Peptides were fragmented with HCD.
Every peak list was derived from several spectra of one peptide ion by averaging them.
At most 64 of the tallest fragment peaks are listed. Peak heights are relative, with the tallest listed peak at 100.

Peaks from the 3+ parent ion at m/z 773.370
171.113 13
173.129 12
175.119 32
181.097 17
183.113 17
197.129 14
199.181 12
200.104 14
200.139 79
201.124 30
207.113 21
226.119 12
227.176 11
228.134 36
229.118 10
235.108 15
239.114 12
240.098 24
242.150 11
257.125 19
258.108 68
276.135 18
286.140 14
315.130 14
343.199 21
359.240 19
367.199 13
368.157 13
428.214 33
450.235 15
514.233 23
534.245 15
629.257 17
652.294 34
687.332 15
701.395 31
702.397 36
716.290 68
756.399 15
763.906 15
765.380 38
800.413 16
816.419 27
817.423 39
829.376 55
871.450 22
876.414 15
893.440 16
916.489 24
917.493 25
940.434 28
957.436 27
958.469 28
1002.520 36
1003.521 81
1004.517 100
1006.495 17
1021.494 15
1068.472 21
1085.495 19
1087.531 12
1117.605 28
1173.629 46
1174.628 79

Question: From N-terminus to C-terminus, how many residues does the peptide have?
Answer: Peptide length = 20 residues.

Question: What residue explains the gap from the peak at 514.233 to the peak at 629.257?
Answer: Observed difference: 115.024. Matching residue: aspartate (D). Residue mass: 115.027.

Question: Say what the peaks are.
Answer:
367.199 y3 +GYK
514.233 y4 +M[+15.9949]
629.257 y5 +D
315.130 y5²⁺
716.290 y6 +S
829.376 y7 +L
957.436 y8 +Q
1085.495 y9 +Q
228.134 b2 +NL
687.332 b6
800.413 b7 +I
871.450 b8 +A
450.235 y4-CH4SO
652.294 y6-CH4SO
765.380 y7-CH4SO
893.440 y8-CH4SO
1021.494 y9-CH4SO
1068.472 y9-NH3
534.245 y9-H2O²⁺
1087.531 b10-H2O
200.139 a2

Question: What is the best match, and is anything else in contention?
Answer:
1. NLDDKTIASFQQQLSDM[+15.9949]GYK, 99%

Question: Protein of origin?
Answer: Isocitrate lyase (aceA, P0A9G6), residues 327 to 346.

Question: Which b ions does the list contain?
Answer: b2, b6, b7 and b8.

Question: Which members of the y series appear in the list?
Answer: y3, y4, y5, y6, y7, y8 and y9.

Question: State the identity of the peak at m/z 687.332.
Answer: The signal at m/z 687.332 is annotated b6: the first 6 residues (NLDDKT), charge 1+.